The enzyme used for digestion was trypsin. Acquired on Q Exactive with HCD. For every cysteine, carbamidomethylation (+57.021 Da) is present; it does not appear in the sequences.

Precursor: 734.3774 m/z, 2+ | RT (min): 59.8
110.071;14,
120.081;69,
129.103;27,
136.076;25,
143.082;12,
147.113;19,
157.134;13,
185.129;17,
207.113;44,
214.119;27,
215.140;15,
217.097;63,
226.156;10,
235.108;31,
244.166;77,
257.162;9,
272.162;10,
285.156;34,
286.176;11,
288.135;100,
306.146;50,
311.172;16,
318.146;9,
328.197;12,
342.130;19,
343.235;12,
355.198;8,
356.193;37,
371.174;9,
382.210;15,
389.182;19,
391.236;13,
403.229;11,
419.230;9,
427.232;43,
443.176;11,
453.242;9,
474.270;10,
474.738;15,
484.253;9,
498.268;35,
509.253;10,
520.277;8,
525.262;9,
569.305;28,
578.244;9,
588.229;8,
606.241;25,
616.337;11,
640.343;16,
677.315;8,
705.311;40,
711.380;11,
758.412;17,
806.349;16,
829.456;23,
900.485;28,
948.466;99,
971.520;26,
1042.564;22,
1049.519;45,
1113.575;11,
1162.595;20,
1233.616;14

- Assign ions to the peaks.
  120.081: imm. F; 129.103: y1-H2O; 136.076: imm. Y; 147.113: y1; 157.134: int AL-CO; 185.129: int AL; 207.113: a2; 215.140: int LT; 217.097: b2-H2O; 226.156: y2-H2O; 235.108: b2; 244.166: y2; 272.162: int SAL; 286.176: int ALT; 288.135: b3-H2O; 306.146: b3; 342.130: int PDE; 343.235: y3; 391.236: a4; 419.230: b4; 443.176: int TPDE; 474.738: y8^2; 520.277: b5; 525.262: y9^2; 606.241: int PDETY; 705.311: int PDETYV; 948.466: y8; 1049.519: y9; 1162.595: y10

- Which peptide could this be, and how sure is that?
  FSALTPDETYVPK
Confidence: high, 99%
Alternative assignments: none

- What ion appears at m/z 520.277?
  The ion observed at m/z 520.277 is b5. It represents the first 5 residues (FSALT), charge 1+.